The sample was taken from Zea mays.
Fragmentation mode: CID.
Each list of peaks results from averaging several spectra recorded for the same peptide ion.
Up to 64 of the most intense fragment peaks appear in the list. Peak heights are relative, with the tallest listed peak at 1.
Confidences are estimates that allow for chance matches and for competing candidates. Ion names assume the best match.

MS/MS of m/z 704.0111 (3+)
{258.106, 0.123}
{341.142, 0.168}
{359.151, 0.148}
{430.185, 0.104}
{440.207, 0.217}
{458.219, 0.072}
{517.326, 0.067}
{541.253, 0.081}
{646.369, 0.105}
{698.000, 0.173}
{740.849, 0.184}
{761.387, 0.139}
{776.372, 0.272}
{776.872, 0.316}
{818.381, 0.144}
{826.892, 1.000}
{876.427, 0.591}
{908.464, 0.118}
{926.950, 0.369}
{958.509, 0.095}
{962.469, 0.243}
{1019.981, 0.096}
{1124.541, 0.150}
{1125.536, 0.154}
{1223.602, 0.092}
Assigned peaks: 517.326 = y4, 646.369 = y5 +E, 761.387 = y6 +D, 908.464 = y7 +F, 1124.541 = y9 +DT, 1223.602 = y10 +V, 740.849 = y12^2 +EQ, 776.372 = y13^2 +A, 826.892 = y14^2 +T, 876.427 = y15^2 +V, 926.950 = y16^2 +T, 962.469 = y17^2 +A, 1019.981 = y18^2 +D, 258.106 = b3 +ADA, 359.151 = b4 +T, 458.219 = b5 +V, 818.381 = y14-NH3^2, 341.142 = b4-H2O, 440.207 = b5-H2O, 541.253 = b6-H2O, 698.000 = prec-H2O^3, 430.185 = internal TAEQ, 776.872 = y13^2 iso1, 1125.536 = y9 iso1
Likeliest peptide: ADATVTAEQVDTFDEELKK (0.99)
Mods: none
Elemental formula: C90H144N22O36
Bond coverage: 13 of 18
Order not shown by the fragments: E8-Q9, D11-T12, E16-K19